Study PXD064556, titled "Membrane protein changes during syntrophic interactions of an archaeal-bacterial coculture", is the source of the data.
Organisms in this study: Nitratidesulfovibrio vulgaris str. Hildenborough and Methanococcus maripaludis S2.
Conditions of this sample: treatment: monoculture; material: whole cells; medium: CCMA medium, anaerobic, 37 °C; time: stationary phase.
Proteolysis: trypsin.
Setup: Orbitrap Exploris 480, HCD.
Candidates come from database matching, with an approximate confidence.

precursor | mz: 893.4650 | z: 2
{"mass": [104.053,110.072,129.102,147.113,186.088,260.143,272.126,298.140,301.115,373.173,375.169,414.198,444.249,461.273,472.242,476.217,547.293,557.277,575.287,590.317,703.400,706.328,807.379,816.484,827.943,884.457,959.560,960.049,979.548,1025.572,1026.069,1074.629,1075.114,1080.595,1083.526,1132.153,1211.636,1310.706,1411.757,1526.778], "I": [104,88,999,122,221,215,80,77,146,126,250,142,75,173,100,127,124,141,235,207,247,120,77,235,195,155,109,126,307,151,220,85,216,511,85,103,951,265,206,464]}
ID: MKDTVMTYLLENSIK
ID confidence: very high, 99%
Not ruled out: n/a
Elemental formula: C78H132N18O25S2 | Source protein: Glutamate--tRNA ligase (gltX, Q6LYI0) | Organism: Methanococcus maripaludis | Precursor neutral mass: 1784.915 Da | Order not shown by the fragments: N12-I14
Peak labels: 104.053 imm(M) | 129.102 y1-H2O | 147.113 y1 | 260.143 b2 | 375.169 b3 | 444.249 y4-NH3 | 461.273 y4 | 476.217 b4 | 547.293 a5 | 557.277 b5-H2O | 575.287 b5 | 590.317 y5 | 703.400 y6 | 706.328 b6 | 807.379 b7 | 816.484 y7 | 827.943 y14++ | 884.457 prec-H2O++ | 979.548 y8 | 1080.595 y9 | 1083.526 b9 | 1211.636 y10 | 1310.706 y11 | 1411.757 y12 | 1526.778 y13